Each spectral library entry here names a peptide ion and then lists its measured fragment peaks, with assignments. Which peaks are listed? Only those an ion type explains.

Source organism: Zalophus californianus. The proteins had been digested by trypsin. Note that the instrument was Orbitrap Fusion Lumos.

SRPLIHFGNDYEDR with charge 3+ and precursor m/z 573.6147
[158.093]=31 y1-NH3
[175.120]=312 y1
[205.098]=30 int FG
[211.145]=36 int PL
[227.115]=138 b2-NH3
[244.141]=80 b2
[285.137]=46 int HF
[290.148]=173 y2
[352.716]=392 b6++
[419.191]=48 y3
[426.246]=33 b7++
[434.170]=32 int FGND
[454.280]=198 b4
[454.762]=54 b8++
[511.783]=37 b9++
[539.370]=399 a5
[567.365]=1000 b5
[567.943]=70 precursor-NH3+++
[569.297]=132 b10++
[576.742]=89 y9++
[582.255]=261 y4
[676.430]=99 a6
[697.282]=102 y5
[704.423]=358 b6
[738.353]=59 y12++
[794.303]=38 y6-NH3
[811.326]=159 y6
[851.321]=74 y7-NH3
[868.346]=804 y7
[998.390]=65 y8-NH3
[1015.416]=649 y8
[1152.472]=71 y9
How sure: firm, 99%

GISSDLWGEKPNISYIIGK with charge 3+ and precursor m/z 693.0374
[159.092]=310 imm. W
[171.114]=361 b2
[186.124]=125 y2-H2O
[201.124]=220 int IS
[204.135]=600 y2
[212.104]=95 int PN
[240.136]=194 b3-H2O
[258.146]=182 b3
[272.090]=205 int SSD-H2O
[290.100]=420 int SSD
[317.220]=460 y3
[325.189]=95 int PNI
[373.155]=128 int WGE
[403.185]=184 int ISSD
[430.305]=153 y4
[442.197]=112 b5-H2O
[460.207]=103 b5
[566.844]=137 y10++
[573.288]=120 b6
[575.288]=87 int PNISY
[593.371]=90 y5
[659.876]=323 y12++
[680.400]=201 y6
[688.373]=161 int PNISYI
[752.916]=512 y13++
[809.456]=224 y14++
[866.972]=122 y15++
[907.524]=79 y8
[910.489]=165 y16++
[945.491]=80 y17-NH3++
[954.004]=623 y17++
[1004.583]=1000 y9
[1132.681]=190 y10
[1318.743]=341 y12
[1504.820]=118 y13
How sure: firm, 99%

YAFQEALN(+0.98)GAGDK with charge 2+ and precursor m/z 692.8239
[129.102]=281 y1-H2O
[130.086]=84 y1-NH3
[136.075]=654 imm. Y
[147.113]=193 y1
[191.117]=68 int AF-CO
[207.113]=516 a2
[219.113]=66 int AF
[230.113]=88 int QE-CO
[235.108]=502 b2
[240.098]=62 int QE-H2O
[258.108]=93 int QE
[276.135]=329 int FQ
[286.142]=64 int LN(+0.98)G
[319.162]=152 y3
[382.177]=71 b3
[390.198]=127 y4
[405.177]=56 int FQE
[447.220]=568 y5
[476.213]=69 int AFQE
[493.231]=143 y10-H2O++
[544.239]=92 y6-H2O
[545.225]=59 y6-NH3
[562.248]=1000 y6
[657.320]=61 y7-H2O
[675.330]=411 y7
[746.368]=465 y8
[857.398]=182 y9-H2O
[875.411]=639 y9
[985.457]=85 y10-H2O
[986.443]=362 y10-NH3
[1003.467]=162 y10
[1150.536]=167 y11
[1221.571]=90 y12
How sure: firm, 99%

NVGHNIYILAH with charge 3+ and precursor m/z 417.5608
[136.075]=745 imm. Y
[156.077]=1000 y1
[186.124]=333 a2
[209.103]=106 y2-H2O
[227.114]=474 y2
[309.131]=117 int GHN
[340.198]=280 y3
[390.240]=51 int IYI
[391.195]=62 int NIY
[422.215]=54 int GHNI
[435.272]=118 y4-H2O
[453.282]=204 y4
[505.216]=49 b5-NH3
[522.244]=65 b5
[616.347]=75 y5
How sure: firm, 99%

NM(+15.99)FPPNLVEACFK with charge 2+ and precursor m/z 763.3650
[129.103]=235 y1-H2O
[130.087]=82 y1-NH3
[147.113]=167 y1
[198.088]=109 b2-CH4SO
[200.140]=87 int NL-CO
[212.105]=110 int PN
[228.135]=233 int NL
[245.060]=123 b2-NH3
[262.087]=996 b2
[294.183]=78 y2
[345.157]=170 b3-CH4SO
[409.157]=88 b3
[422.243]=122 int PPNL
[468.233]=81 y4
[521.312]=134 int PPNLV
[559.292]=310 y10++
[597.276]=136 y5
[650.352]=108 int PPNLVE
[696.343]=107 y6
[923.471]=90 y8
[1020.523]=356 y9
[1100.552]=92 y10-NH3
[1117.575]=1000 y10
[1264.645]=192 y11
How sure: firm, 99%